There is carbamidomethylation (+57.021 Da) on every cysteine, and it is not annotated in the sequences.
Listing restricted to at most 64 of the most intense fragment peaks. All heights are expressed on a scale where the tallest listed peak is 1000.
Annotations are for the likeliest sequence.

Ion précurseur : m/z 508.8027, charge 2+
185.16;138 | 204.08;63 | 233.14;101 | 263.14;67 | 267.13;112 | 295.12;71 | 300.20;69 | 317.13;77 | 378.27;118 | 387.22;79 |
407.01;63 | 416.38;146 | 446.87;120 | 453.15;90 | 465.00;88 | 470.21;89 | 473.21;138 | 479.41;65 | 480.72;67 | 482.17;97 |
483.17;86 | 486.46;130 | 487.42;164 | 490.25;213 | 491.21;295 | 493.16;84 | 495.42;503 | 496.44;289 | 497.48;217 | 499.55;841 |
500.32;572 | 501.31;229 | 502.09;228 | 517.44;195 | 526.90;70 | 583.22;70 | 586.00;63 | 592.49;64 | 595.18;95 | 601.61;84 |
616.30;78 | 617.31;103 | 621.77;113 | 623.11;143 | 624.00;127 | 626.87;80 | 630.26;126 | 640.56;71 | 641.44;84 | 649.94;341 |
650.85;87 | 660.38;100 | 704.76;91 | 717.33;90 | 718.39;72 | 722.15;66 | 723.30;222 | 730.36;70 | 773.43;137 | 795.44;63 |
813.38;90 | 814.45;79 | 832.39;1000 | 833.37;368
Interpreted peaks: 204.08 is y_2 +GK, 317.13 is y_3 +L, 416.38 is y_4 +V, 517.44 is y_5 +T, 630.26 is y_6 +L, 717.33 is y_7 +S, 832.39 is y_8 +D, 185.16 is b_2 +AI, 387.22 is b_4 +DS, 813.38 is b_8, 583.22 is b_6-H2O, 795.44 is b_8-H2O, 499.55 is precursor-H2O 2+, 833.37 is y_8 isotope
Shortlist:
1. AIDSLTVLGK, 0.99
Mods: none; Calculated mass: 1015.5914 Da; Explained intensity: 33%; Backbone bonds with an ion: 7 of 9; Taxon: Ceratopteris richardii; Stretches of unproven order: A1-I2, G9-K10

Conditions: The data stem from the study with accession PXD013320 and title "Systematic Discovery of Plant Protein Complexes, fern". The material is from Ceratopteris richardii. Recorded for this sample: run type: fraction series; material: frond extract; extract: native extract, size exclusion chromatography. The protein sample was treated with trypsin for digestion. Acquired on Orbitrap Fusion. Low-resolution MS/MS; allow 0.5 m/z on fragment masses.